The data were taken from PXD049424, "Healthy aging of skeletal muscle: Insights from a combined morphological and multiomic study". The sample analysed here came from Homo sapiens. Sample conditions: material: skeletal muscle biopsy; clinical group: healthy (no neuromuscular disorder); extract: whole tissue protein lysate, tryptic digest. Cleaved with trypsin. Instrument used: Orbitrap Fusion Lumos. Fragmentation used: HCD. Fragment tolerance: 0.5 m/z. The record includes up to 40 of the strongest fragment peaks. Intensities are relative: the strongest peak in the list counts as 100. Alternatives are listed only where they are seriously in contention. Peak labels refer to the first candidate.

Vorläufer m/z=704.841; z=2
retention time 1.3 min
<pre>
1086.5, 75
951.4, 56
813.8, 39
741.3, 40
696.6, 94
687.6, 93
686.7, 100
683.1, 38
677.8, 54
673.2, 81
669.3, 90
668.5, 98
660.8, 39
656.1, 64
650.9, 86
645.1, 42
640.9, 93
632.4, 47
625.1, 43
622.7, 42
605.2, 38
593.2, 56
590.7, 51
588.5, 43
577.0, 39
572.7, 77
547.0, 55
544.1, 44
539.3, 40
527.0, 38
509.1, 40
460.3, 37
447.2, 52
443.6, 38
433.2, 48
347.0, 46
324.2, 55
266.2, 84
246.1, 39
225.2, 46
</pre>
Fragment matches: y2+ 246.1, y3+ 347.0, y4+ 460.3, y7+ 741.3, y11++ 640.9, b3+ 266.2, b6+ 668.5
ID: AGHNQC(+57.02)SGHLTVK, almost certain, 99%
Formula: C57H93N21O19S
Calculated monoisotopic mass: 1407.6677 Da
Matched intensity: 19%
Observed mass: 1407.667 Da
Order not fixed by the main ion series: A1-G2, N4-C6, S7-H9, V12-K13